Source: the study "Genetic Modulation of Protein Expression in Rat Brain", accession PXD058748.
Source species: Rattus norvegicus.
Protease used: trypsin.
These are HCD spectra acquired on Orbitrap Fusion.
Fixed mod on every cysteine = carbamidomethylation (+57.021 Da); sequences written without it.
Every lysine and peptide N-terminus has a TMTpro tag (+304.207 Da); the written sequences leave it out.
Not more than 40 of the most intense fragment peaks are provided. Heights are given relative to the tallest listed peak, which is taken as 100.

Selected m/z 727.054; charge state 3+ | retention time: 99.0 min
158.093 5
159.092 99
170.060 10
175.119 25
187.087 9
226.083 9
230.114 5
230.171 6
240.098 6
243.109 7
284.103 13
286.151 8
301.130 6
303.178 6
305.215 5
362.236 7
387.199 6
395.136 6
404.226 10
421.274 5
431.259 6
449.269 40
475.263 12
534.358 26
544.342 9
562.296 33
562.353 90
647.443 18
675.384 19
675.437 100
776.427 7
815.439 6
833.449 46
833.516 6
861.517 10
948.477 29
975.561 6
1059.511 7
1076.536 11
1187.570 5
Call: GSLLWNQQDGTLSATQR
Assignment confidence: almost certain, 99%
Formula: C87[13C]7H152N26[15N]2O31; Theoretical neutral mass: 2178.1354 Da; Intensity explained: 92%; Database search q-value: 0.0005; Protein's organism: Rattus norvegicus; Order not fixed by the main ion series: none
Peak identities:
b4+ 675.437
immonium W 159.092
b3+ 562.353
y8+ 833.449
b2+ 449.269
y5+ 562.296
y9+ 948.477
a3+ 534.358
y1+ 175.119
y6+ 675.384
a4+ 647.443
y4+ 475.263
y10+ 1076.536
b5+ 861.517
y3+ 404.226
b3-H2O+ 544.342
y2-NH3+ 286.151
b1+ 362.236
internal-NQ 243.109
y7+ 776.427
y10-NH3+ 1059.511
a5+ 833.516
b6+ 975.561
y2+ 303.178
b2-H2O+ 431.259
internal-WN 301.130
y3-NH3+ 387.199
y8-H2O+ 815.439
internal-TQ 230.114
cleaved tag 305.215
y1-NH3+ 158.093
a2+ 421.274
y11-NH3+ 1187.570